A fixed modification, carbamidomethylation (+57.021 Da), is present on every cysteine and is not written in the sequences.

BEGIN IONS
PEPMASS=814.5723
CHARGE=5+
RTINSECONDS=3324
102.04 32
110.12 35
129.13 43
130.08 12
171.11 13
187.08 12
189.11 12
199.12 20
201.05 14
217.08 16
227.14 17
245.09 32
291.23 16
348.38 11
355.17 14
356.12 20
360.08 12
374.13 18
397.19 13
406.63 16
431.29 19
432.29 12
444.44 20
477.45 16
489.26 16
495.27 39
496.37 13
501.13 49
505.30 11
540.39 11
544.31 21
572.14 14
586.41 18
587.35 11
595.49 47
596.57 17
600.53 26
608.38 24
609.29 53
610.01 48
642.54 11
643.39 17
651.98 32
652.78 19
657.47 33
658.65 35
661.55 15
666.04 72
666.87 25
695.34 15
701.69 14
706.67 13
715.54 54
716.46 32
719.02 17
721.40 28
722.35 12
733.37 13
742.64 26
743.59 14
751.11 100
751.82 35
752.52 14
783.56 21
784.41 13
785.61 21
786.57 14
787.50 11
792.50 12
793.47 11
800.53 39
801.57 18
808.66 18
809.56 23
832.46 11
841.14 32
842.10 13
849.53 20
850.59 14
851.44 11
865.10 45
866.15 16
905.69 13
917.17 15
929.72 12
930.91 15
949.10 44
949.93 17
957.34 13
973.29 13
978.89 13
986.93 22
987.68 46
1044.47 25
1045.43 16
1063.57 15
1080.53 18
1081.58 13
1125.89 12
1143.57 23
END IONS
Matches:
- CGSGPVHISGQHLVAVEEDAESEDEDEEDVKLLGM[Oxidation]SGK (prob. 99%)
Cleavages seen: 19 of 37
Source protein: Nucleophosmin (Npm1, Q61937)
Position in protein: 104-141
Precursor neutral mass: 4067.825 Da
What each peak is: {"110.12": "imm. H", "129.13": "y1-H2O", "291.23": "y3", "348.38": "b7(2+)", "495.27": "y5", "496.37": "y5 M+1", "608.38": "y6", "609.29": "b12(2+)", "658.65": "b19(3+)", "666.04": "b13(2+)", "695.34": "b7", "715.54": "b14(2+)", "721.40": "y7", "722.35": "y7 M+1", "751.11": "b15(2+)", "783.56": "y14(2+)", "800.53": "b16(2+)", "841.14": "y15(2+)", "849.53": "y8", "850.59": "y8 M+1", "865.10": "b17(2+)", "929.72": "b18(2+)", "949.10": "y17(2+)", "986.93": "b19(2+)", "1063.57": "y10", "1080.53": "b11", "1081.58": "b11 M+1"}

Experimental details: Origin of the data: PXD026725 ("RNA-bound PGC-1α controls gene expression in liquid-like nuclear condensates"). The sample under study is from Mus musculus. Enzymatic digestion was performed using trypsin. The fragment scans are low resolution (about ±0.5 m/z).